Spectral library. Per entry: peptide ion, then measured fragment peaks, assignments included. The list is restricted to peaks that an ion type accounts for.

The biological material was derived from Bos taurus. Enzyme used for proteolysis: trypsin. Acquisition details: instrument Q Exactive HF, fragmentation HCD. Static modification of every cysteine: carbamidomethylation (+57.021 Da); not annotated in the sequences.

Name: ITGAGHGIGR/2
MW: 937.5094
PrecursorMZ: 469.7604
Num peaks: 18
110.071 348 imm H
175.119 312 y1
187.144 299 a2
197.129 87 b2-H2O
215.140 129 b2
232.142 91 y2
244.165 999 a3
254.151 121 b3-H2O
298.667 99 y6 2+
345.220 165 y3
362.695 305 y8 2+
402.244 336 y4
413.219 423 y9 2+
461.255 92 parent-NH3 2+
539.302 158 y5
596.324 235 y6
724.380 676 y8
825.423 491 y9
Estimated confidence: 99%